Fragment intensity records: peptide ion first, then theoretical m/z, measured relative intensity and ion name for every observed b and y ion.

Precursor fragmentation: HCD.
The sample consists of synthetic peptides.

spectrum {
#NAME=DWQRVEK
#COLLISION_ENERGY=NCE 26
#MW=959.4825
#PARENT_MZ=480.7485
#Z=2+
No.  m/z  intensité  attribution
1  147.113  360  y1
2  276.155  90  y2
3  293.640  30  b4++
4  302.114  170  b2
5  330.195  30  y5++
6  343.174  20  b5++
7  375.224  40  y3
8  407.696  30  b6++
9  423.235  999  y6++
10  531.325  120  y4
11  586.273  100  b4
12  659.383  450  y5
13  685.342  180  b5
14  814.384  470  b6
}

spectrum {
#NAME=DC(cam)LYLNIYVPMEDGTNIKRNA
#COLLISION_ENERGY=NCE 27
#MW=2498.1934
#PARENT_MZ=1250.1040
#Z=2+
No.  m/z  intensité  attribution
1  276.065  160  b2
2  360.199  70  y3
3  389.149  440  b3
4  488.294  80  y4
5  552.212  350  b4
6  665.296  250  b5
7  779.339  300  b6
8  873.490  330  y8
9  892.423  519  b7
10  917.959  90  y16++
11  974.501  120  y17++
12  988.517  70  y9
13  1055.487  170  b8
14  1056.033  90  y18++
15  1112.575  50  y19++
16  1154.555  150  b9
17  1192.590  100  y20++
18  1345.653  999  y12
19  1444.721  150  y13
20  1607.785  100  y14
}

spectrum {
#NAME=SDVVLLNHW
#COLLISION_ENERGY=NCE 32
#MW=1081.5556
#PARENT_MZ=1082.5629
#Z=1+
No.  m/z  intensité  attribution
1  203.066  50  b2
2  205.097  30  y1
3  302.135  879  b3
4  342.156  999  y2
5  401.203  779  b4
6  456.199  390  y3
7  514.287  609  b5
8  569.283  190  y4
9  627.371  130  b6
10  682.367  230  y5
11  741.414  70  b7
12  781.436  70  y6
13  878.473  160  b8
}

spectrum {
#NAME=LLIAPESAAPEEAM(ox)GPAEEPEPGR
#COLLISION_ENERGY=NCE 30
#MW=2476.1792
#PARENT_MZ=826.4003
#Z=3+
No.  m/z  intensité  attribution
1  175.119  60  y1
2  227.175  619  b2
3  232.140  10  y2
4  278.148  50  y5++
5  329.193  639  y3
6  340.259  300  b3
7  411.297  150  b4
8  458.236  60  y4
9  491.235  220  y9++
10  519.746  80  y10++
11  555.289  999  y5
12  593.264  20  y11++
13  637.392  10  b6
14  684.331  360  y6
15  724.424  20  b7
16  795.461  70  b8
17  806.351  270  y15++
18  813.374  290  y7
19  841.870  40  y16++
20  866.498  200  b9
21  884.411  120  y8
22  981.464  460  y9
23  1033.952  70  y20++
24  1038.485  579  y10
25  1092.594  20  b11
26  1185.521  120  y11
27  1221.636  20  b12
28  1256.558  70  y12
29  1292.673  20  b13
30  1385.600  20  y13
31  1611.696  80  y15
}

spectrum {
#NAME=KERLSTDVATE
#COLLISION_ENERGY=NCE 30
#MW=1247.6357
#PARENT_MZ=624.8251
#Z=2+
No.  m/z  intensité  attribution
1  148.060  440  y1
2  249.108  999  y2
3  320.145  90  y3
4  415.722  310  b7++
5  419.214  40  y4
6  465.256  420  b8++
7  500.775  599  b9++
8  551.299  490  b10++
9  715.410  30  b6
10  830.437  440  b7
11  929.505  430  b8
12  1000.542  769  b9
13  1101.590  70  b10
}

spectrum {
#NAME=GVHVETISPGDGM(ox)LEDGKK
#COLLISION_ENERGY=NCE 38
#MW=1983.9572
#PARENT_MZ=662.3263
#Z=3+
No.  m/z  intensité  attribution
1  147.113  310  y1
2  157.097  110  b2
3  275.208  70  y2
4  294.156  999  b3
5  312.161  50  b6++
6  332.229  420  y3
7  393.224  410  b4
8  447.256  320  y4
9  522.267  420  b5
10  533.248  30  y10++
11  576.299  230  y5
12  581.774  300  y11++
13  623.315  559  b6
14  625.290  30  y12++
15  689.383  280  y6
16  736.399  170  b7
17  823.431  200  b8
18  836.418  50  y7
19  893.440  150  y8
20  1008.467  90  y9
21  1065.488  200  y10
22  1149.553  50  b12
23  1162.541  130  y11
24  1249.573  30  y12
}